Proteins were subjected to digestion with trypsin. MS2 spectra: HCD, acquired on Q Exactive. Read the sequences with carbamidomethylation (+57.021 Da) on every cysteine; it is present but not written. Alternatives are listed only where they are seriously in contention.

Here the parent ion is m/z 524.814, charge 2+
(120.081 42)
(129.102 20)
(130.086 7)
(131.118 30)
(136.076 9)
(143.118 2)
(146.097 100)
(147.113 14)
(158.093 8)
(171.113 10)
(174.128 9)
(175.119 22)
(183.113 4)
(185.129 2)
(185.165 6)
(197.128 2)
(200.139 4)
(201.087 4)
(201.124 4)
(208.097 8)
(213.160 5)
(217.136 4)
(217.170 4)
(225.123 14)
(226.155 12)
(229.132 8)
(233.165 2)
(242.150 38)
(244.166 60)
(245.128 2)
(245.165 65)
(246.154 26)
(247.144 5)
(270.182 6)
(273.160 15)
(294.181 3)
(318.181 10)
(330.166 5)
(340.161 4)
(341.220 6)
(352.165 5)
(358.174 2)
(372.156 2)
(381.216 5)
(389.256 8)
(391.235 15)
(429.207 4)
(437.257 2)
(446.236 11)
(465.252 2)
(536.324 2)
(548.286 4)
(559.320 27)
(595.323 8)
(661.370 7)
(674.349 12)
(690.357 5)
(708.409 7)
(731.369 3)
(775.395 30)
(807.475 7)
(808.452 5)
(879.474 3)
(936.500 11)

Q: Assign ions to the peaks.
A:
mz,ion
147.113,y1
244.166,y2
391.235,y3
595.323,y5
708.409,y6
807.475,y7
242.150,b2
341.220,b3
129.102,y1-H2O
130.086,y1-NH3
226.155,y2-H2O
225.123,b2-NH3
270.182,internal VLG
318.181,internal LGF
352.165,internal GFF
465.252,internal LGFF
120.081,F immonium

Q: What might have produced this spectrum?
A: LQVLGFFPK (confident, 99%)

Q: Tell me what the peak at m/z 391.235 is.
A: The peak at m/z 391.235 is y3: the last 3 residues (FPK), charge 1+.

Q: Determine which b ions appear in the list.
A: b2 and b3.

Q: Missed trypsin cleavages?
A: None present.

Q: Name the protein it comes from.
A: Cobyrinic acid a,c-diamide synthase, putative (TDE_2658, Q73JB7), residues 166 to 174.